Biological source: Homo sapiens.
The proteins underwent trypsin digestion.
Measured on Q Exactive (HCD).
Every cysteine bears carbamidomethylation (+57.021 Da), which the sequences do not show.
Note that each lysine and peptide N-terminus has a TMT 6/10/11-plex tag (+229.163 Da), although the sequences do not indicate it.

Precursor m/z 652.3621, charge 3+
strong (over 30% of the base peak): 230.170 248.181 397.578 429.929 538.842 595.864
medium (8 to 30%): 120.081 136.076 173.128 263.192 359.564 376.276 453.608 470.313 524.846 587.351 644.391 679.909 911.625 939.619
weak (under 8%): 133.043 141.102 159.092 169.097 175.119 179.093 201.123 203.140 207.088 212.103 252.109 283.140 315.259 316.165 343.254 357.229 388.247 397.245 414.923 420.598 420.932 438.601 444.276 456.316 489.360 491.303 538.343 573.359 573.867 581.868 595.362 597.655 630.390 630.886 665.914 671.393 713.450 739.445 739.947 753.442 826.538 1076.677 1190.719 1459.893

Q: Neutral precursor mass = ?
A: 1954.064 Da. Working: subtract the proton mass 1.00728 from the m/z, then multiply by 3.

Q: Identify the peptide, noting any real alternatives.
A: VRVELLHNPAFCSLA
Chance of being right: 99%

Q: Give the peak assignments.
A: 120.081 = immonium F, 133.043 = immonium C(cam), 141.102 = PA-CO internal, 169.097 = PA internal, 173.128 = SL-CO internal, 201.123 = SL internal, 203.140 = y(2), 212.103 = NP internal, 230.170 = whole tag, 252.109 = HN internal, 283.140 = NPA internal, 316.165 = PAF internal, 357.229 = b(4) 2+, 470.313 = b(6) 2+, 538.842 = b(7) 2+, 587.351 = b(8)-NH3 2+, 595.864 = b(8) 2+, 644.391 = b(9) 2+, 671.393 = b(10)-NH3 2+, 679.909 = b(10) 2+, 713.450 = b(4), 753.442 = b(11) 2+, 826.538 = b(5), 911.625 = a(6), 939.619 = b(6), 1076.677 = b(7), 1190.719 = b(8)

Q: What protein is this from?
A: Complement C3 (C3, P01024), residues 862 to 876.

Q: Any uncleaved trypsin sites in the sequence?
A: missed=1; after R2.

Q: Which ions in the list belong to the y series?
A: y2.